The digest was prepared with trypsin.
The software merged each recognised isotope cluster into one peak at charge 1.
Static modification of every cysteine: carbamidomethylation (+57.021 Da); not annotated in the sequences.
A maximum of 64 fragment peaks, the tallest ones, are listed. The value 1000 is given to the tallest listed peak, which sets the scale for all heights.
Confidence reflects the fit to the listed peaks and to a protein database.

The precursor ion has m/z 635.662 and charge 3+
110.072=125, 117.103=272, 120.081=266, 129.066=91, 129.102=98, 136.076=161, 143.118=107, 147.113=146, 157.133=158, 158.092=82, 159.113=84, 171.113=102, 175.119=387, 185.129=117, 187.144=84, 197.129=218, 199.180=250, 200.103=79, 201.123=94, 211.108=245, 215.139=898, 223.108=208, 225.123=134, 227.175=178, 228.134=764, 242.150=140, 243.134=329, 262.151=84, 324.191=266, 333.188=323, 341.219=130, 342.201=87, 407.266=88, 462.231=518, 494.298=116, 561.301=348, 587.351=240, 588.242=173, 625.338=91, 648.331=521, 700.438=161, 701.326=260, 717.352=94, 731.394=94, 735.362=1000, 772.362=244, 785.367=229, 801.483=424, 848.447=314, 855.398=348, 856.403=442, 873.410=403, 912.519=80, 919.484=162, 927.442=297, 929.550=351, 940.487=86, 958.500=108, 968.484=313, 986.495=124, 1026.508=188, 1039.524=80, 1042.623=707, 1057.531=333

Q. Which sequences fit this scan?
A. SYEAHLATIALSSVEASR
Reliability: 0.99

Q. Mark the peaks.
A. 110.072: imm H, 136.076: imm Y, 157.133: internal LA-CO, 158.092: y1-NH3, 175.119: y1, 185.129: internal LA, 187.144: internal TI-CO, 197.129: internal TI-H2O, 201.123: internal LS, 215.139: internal TI, 223.108: a2, 262.151: y2, 333.188: y3, 462.231: y4, 561.301: y5, 588.242: b5, 648.331: y6, 701.326: b6, 717.352: y7-H2O, 735.362: y7, 772.362: b7, 848.447: y8, 855.398: b8-H2O, 873.410: b8, 919.484: y9, 958.500: a9, 968.484: b9-H2O, 986.495: b9, 1039.524: b10-H2O, 1057.531: b10

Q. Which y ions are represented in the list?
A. y1, y2, y3, y4, y5, y6, y7, y8 and y9.